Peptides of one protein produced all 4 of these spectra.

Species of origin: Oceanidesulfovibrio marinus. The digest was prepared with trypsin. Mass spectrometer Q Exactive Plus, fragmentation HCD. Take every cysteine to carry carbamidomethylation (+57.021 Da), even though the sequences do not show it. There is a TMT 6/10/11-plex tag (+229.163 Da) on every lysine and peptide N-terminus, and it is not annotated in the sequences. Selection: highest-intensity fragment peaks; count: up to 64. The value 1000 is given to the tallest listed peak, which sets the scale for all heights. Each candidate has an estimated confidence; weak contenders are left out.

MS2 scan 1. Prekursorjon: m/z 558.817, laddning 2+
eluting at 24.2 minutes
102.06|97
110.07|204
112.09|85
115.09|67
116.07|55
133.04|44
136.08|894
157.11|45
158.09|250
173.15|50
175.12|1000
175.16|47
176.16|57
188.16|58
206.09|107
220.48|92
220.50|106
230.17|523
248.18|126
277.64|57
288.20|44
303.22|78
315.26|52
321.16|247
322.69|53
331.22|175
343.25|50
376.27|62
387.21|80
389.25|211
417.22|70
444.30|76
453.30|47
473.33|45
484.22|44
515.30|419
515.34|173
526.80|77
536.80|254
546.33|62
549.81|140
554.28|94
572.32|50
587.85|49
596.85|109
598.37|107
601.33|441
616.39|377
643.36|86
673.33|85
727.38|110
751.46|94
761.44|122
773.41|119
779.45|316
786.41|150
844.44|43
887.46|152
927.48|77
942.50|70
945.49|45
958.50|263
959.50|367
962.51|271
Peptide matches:
1) TLATYYR, probability 0.99
Interpreted peaks: 112.09 is R-NH3 immonium, 136.08 is Y immonium, 157.11 is y1-H2O+, 158.09 is y1-NH3+, 175.12 is y1+, 230.17 is intact tag, 303.22 is a1+, 321.16 is y2-NH3+, 331.22 is b1+, 444.30 is b2+, 484.22 is y3-NH3+, 515.34 is b3+, 549.81 is prec-H2O++, 598.37 is b4-H2O+, 616.39 is b4+, 673.33 is y5+, 751.46 is a5+, 761.44 is b5-H2O+, 779.45 is b5+, 786.41 is y6+

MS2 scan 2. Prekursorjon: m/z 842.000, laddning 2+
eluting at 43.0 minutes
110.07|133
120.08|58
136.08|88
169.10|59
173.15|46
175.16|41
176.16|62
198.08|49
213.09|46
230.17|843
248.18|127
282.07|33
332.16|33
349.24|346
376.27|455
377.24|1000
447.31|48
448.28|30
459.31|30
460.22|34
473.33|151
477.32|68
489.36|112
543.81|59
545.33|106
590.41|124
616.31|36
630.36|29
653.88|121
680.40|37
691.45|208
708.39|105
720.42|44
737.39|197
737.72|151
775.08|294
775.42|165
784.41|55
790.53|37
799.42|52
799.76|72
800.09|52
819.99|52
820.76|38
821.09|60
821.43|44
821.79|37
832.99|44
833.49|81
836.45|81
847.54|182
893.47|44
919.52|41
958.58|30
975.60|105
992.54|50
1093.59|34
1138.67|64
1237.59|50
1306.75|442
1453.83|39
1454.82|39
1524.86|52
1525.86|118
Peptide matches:
1) FPAYQGVTTLK, probability 0.99
Interpreted peaks: 120.08 is F immonium, 136.08 is Y immonium, 169.10 is int(PA), 230.17 is intact tag, 332.16 is int(PAY), 349.24 is a1+, 376.27 is y1+, 377.24 is b1+, 460.22 is int(PAYQ), 489.36 is y2+, 545.33 is b3+, 590.41 is y3+, 616.31 is int(PAYQGV), 653.88 is y10++, 680.40 is a4+, 691.45 is y4+, 708.39 is b4+, 790.53 is y5+, 832.99 is prec-H2O++, 833.49 is prec-NH3++, 836.45 is b5+, 847.54 is y6+, 893.47 is b6+, 958.58 is y7-NH3+, 975.60 is y7+, 992.54 is b7+, 1093.59 is b8+, 1138.67 is y8+, 1306.75 is y10+

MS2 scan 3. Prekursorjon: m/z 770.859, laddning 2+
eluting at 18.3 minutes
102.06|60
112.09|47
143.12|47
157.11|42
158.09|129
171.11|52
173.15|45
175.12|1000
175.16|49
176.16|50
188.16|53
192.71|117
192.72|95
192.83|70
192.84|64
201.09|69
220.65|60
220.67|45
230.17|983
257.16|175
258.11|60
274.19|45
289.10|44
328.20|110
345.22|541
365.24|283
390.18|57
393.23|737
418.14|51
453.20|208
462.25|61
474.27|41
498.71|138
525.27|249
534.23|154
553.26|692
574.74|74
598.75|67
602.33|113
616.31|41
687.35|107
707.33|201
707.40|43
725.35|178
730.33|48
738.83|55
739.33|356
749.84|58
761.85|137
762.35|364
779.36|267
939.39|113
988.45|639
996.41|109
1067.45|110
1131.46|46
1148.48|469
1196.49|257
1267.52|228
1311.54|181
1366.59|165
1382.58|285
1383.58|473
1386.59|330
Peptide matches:
1) YCPECGAEAVR, probability 0.99
Interpreted peaks: 102.06 is E immonium, 112.09 is R-NH3 immonium, 143.12 is int(AV-CO), 157.11 is y1-H2O+, 158.09 is y1-NH3+, 171.11 is int(AV), 175.12 is y1+, 201.09 is int(AE), 230.17 is intact tag, 257.16 is y2-NH3+, 258.11 is int(GAE), 274.19 is y2+, 289.10 is int(CGA), 328.20 is y3-NH3+, 345.22 is y3+, 365.24 is a1+, 393.23 is b1+, 418.14 is int(ECGA), 474.27 is y4+, 525.27 is a2+, 553.26 is b2+, 574.74 is y10++, 602.33 is y6+, 761.85 is prec-H2O++, 762.35 is y7+, 779.36 is b4+, 939.39 is b5+, 988.45 is y9+, 996.41 is b6+, 1067.45 is b7+, 1131.46 is y10-NH3+, 1148.48 is y10+, 1196.49 is b8+, 1267.52 is b9+, 1366.59 is b10+

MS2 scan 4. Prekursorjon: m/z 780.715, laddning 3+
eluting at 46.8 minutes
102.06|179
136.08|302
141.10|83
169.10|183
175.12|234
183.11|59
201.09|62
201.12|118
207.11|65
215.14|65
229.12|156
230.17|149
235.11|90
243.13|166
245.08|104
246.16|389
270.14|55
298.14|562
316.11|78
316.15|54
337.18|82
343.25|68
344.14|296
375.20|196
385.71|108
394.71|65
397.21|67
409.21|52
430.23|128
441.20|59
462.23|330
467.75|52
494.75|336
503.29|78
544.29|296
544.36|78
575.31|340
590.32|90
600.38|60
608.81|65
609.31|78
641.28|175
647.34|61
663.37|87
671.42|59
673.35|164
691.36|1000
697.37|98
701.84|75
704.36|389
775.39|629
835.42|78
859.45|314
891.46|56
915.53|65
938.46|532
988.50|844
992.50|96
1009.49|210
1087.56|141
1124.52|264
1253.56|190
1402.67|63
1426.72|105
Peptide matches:
1) LCSTPAEVEDAYAELSEAR, probability 0.99
Interpreted peaks: 102.06 is E immonium, 136.08 is Y immonium, 141.10 is int(PA-CO), 169.10 is int(PA), 175.12 is y1+, 183.11 is int(LS-H2O), 201.09 is int(AE), 201.12 is int(LS), 207.11 is int(AY-CO), 215.14 is int(EL-CO), 229.12 is int(EV), 230.17 is intact tag, 235.11 is int(AY), 243.13 is int(EL), 245.08 is int(ED), 246.16 is y2+, 270.14 is int(TPA), 298.14 is int(PAE), 316.11 is int(EDA), 343.25 is b1+, 344.14 is int(VED), 375.20 is y3+, 397.21 is int(PAEV), 462.23 is y4+, 503.29 is b2+, 575.31 is y5+, 590.32 is b3+, 641.28 is int(PAEVED), 663.37 is a4+, 673.35 is b4-H2O+, 691.36 is b4+, 704.36 is y6+, 775.39 is y7+, 859.45 is b6+, 938.46 is y8+, 988.50 is b7+, 1009.49 is y9+, 1087.56 is b8+, 1124.52 is y10+, 1253.56 is y11+, 1402.67 is b11+

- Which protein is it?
  DNA ligase (ligA, A0ABX6ND56).

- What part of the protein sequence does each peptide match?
  LCSTPAEVEDAYAELSEAR (275-293), FPAYQGVTTLK (331-341), YCPECGAEAVR (423-433), TLATYYR (542-548).

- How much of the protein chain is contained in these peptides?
  Coverage by residue: 48 of 696 (7%).